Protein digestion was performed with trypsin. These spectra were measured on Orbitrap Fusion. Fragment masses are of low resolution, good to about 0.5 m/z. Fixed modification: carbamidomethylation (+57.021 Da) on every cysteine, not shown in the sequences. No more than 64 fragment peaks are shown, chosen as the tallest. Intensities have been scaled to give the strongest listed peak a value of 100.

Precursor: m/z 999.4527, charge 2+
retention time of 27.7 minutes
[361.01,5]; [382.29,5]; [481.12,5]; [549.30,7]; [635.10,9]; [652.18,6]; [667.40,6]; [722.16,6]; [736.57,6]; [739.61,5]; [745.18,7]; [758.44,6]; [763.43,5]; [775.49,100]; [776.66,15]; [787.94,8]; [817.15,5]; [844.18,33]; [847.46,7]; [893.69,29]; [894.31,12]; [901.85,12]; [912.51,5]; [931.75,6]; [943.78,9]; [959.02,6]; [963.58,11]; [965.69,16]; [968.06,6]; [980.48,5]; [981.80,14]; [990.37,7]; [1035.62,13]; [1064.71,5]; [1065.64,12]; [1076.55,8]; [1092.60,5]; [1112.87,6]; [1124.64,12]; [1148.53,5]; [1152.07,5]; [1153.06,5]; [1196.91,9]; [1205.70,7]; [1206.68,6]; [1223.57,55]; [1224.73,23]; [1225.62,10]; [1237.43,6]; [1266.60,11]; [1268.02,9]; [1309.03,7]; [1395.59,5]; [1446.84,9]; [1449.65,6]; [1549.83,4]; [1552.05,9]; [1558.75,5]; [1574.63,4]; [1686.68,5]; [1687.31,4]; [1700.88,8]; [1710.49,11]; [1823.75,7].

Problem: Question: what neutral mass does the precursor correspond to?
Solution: The neutral mass is 1996.891 Da, from (m/z − 1.00728) × 2.

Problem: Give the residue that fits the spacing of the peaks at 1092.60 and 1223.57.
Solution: Spacing 130.97 -> methionine (M), residue mass 131.04.

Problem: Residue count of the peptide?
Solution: The peptide has 18 residues.

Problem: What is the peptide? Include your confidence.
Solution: IVVLCM(+15.99)DSTGMPETSADR
Probability: 99%

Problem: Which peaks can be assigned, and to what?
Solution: y7 (775.49), b11 (1223.57), y15++ (844.18), y16++ (893.69), b11 isotope (1224.73), y7 isotope (776.66), b9 (1035.62), y9 (963.58), y12 (1266.60), b7 (847.46), y5 (549.30), b17 (1823.75), b11-H2O (1205.70), b13 (1449.65), y7-NH3 (758.44), y13-H2O (1395.59), y15 (1686.68), b10 (1092.60)